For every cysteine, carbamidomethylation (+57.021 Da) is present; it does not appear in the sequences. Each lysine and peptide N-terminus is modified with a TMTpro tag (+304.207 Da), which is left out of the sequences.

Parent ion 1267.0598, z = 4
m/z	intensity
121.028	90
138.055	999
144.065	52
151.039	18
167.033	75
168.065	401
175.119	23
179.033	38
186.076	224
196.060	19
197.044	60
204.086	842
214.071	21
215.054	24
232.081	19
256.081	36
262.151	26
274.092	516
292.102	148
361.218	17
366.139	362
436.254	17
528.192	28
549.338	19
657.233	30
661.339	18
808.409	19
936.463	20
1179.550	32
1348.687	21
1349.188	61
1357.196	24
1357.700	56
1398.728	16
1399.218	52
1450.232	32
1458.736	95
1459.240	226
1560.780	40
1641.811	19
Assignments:
* 138.055 = oxonium HexNAc fragment
* 144.065 = oxonium HexNAc fragment
* 168.065 = oxonium HexNAc-2H2O
* 175.119 = y1+
* 186.076 = oxonium HexNAc-H2O
* 204.086 = oxonium HexNAc
* 262.151 = y2+
* 274.092 = oxonium NeuAc-H2O
* 292.102 = oxonium NeuAc
* 361.218 = y3+
* 366.139 = oxonium HexHexNAc
* 436.254 = b1+
* 528.192 = oxonium Hex2HexNAc
* 549.338 = b2+
* 657.233 = oxonium HexHexNAcNeuAc
* 661.339 = y5+
* 808.409 = y6+
* 936.463 = y7+
* 1179.550 = y9+
* 1357.196 = Y0++
* 1357.700 = Y0++ isotope
* 1458.736 = Y1++
* 1459.240 = Y1++ isotope
Sequences that fit:
* MLNTSSLLEQLNEQFNWVSR plus an N-glycan near 2352 Da; its composition is open: highly likely
Measured neutral mass: 5064.210 Da

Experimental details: Biological source: Homo sapiens. The peptides result from digestion with trypsin. The instrument in this experiment was Orbitrap Exploris 480; ions were fragmented by HCD.